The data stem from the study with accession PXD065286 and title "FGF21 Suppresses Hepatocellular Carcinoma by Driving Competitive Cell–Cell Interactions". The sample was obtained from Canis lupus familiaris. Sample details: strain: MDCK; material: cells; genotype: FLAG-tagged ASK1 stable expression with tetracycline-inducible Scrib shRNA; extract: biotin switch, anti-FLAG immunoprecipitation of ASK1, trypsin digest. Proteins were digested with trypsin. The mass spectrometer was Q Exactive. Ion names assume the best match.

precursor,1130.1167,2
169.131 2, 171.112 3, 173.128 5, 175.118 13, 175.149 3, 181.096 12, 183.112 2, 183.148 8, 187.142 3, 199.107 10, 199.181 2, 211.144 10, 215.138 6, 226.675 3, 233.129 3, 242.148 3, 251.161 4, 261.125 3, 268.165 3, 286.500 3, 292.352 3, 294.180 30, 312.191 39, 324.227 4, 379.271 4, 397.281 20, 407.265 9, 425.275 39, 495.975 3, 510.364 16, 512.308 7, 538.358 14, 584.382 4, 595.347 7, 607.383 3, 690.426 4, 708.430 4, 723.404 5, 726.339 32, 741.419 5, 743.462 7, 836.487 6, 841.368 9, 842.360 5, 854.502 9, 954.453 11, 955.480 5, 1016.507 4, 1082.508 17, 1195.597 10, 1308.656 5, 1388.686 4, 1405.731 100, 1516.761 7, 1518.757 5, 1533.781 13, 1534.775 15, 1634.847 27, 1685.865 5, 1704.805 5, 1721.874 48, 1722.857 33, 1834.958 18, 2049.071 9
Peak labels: 175.12 = y1+ | 726.34 = y6+ | 841.37 = y7+ | 954.45 = y8+ | 1082.51 = y9+ | 1195.60 = y10+ | 1405.73 = y12+ | 1533.78 = y13+ | 1634.85 = y14+ | 1721.87 = y15+ | 1834.96 = y16+ | 2049.07 = y18+ | 211.14 = b2+ | 312.19 = b3+ | 425.28 = b4+ | 538.36 = b5+ | 854.50 = b8+ | 1388.69 = y12-NH3+ | 1516.76 = y13-NH3+ | 294.18 = b3-H2O+ | 407.27 = b4-H2O+ | 607.38 = b6-H2O+ | 708.43 = b7-H2O+ | 836.49 = b8-H2O+ | 183.15 = a2+ | 397.28 = a4+ | 510.36 = a5+ | 171.11 = int. PT-CO | 181.10 = int. PT-H2O | 187.14 = int. TL-CO | 199.11 = int. PT | 215.14 = int. TL | 242.15 = int. LQ | 324.23 = int. PLL | 512.31 = int. PTLLS | 1534.78 = y13+ isotope
Possible sequences:
  IPTLLSTQPLLQLDYTATDR (prob. 99%)
Modifications: none | Backbone bonds with an ion: 13 of 19 | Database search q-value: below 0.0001